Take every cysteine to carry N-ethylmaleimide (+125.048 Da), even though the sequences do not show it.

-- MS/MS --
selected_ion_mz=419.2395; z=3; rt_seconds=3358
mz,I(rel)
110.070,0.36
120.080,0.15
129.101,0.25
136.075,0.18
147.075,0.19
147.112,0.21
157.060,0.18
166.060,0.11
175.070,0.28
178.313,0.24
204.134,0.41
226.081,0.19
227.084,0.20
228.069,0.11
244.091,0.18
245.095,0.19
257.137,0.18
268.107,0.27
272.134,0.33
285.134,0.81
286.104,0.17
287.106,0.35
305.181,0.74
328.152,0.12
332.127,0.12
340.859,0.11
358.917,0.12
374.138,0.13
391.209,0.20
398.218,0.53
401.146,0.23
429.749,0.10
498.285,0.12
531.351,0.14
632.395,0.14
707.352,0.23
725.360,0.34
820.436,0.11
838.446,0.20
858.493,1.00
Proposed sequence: LFHPETLITGK
Estimated confidence: 0.99
Modifications: none | Monoisotopic mass: 1254.6972 Da | Mass error: -0.4 ppm | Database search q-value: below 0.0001 | Cleavage: one end was not made by the enzyme
Peak labels: [(110.07, "immonium H"), (120.08, "immonium F"), (129.10, "y1-H2O"), (147.11, "y1"), (204.13, "y2"), (257.14, "internal FH-CO"), (285.13, "internal FH"), (305.18, "y3"), (328.15, "internal PET"), (398.22, "b3"), (429.75, "y8++"), (498.29, "y9++"), (531.35, "y5"), (632.40, "y6"), (707.35, "b6-H2O"), (725.36, "b6"), (820.44, "b7-H2O"), (838.45, "b7"), (858.49, "y8")]

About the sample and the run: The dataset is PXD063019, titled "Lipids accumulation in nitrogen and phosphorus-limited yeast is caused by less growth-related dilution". Species listed for the study: Yarrowia lipolytica and Rhodotorula toruloides. Experimental condition: strain: IFO0880; material: cells; method: label-free data-dependent acquisition, Orbitrap Fusion Lumos. The protease here was trypsin. Acquired with HCD fragmentation.